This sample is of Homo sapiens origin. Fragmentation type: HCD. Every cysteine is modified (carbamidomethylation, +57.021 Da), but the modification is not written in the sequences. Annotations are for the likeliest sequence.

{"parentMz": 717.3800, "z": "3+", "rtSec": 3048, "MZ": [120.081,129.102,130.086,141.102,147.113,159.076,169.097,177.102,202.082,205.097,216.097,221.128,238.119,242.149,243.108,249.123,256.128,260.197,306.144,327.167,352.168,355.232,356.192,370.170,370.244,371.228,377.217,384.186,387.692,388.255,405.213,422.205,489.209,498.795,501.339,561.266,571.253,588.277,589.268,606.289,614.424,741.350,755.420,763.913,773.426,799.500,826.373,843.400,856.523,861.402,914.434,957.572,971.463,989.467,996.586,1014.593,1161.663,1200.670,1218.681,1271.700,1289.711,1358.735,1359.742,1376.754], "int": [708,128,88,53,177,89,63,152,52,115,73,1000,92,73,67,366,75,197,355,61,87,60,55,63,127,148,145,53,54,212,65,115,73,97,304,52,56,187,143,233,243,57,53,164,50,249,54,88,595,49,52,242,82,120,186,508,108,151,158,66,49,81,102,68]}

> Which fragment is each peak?
y1 +K = 147.113; y2 +L = 260.197; y3 +Q = 388.255; y4 +L = 501.339; y5 +L = 614.424; y7 +GQ = 799.500; y8 +G = 856.523; y9 +T = 957.572; y10 +G = 1014.593; y11 +F = 1161.663; y12 +G = 1218.681; y13 +A = 1289.711; y14 +S = 1376.754; b2 +TF = 249.123; b3 +G = 306.144; b4 +V = 405.213; b6 +SN = 606.289; b9 +PAS = 861.402; b11 +AG = 989.467; y1-H2O = 129.102; y1-NH3 = 130.086; y3-H2O = 370.244; y3-NH3 = 371.228; y10-H2O = 996.586; y10-H2O++ = 498.795; y12-H2O = 1200.670; y13-H2O = 1271.700; y14-H2O = 1358.735; y16-H2O++ = 763.913; b6-H2O = 588.277; b9-H2O = 843.400; b10-H2O = 914.434; b11-H2O = 971.463; a2 = 221.128; a4 = 377.217; internal PA-CO = 141.102; internal AS = 159.076; internal PA = 169.097; internal FG-CO = 177.102; internal SN = 202.082; internal FG = 205.097; internal SAG = 216.097; internal PAS-H2O = 238.119; internal QL = 242.149; internal GGQ = 243.108; internal PAS = 256.128; internal PASA = 327.167; internal QLL = 355.232; internal GGQL = 356.192; internal SNPA = 370.170; internal PASAG = 384.186; imm(F) = 120.081; y14-H2O M+1 = 1359.742

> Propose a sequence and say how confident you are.
TFGVSNPASAGFGTGGQLLQLK [99%]

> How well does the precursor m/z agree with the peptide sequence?
The mass error is +0.7 ppm, as the calculated m/z is 717.3795.

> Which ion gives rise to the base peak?
The ion observed at m/z 221.128 is a2. It represents the first 2 residues (TF), charge 1+, minus CO.

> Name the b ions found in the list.
b2, b3, b4, b6, b9 and b11.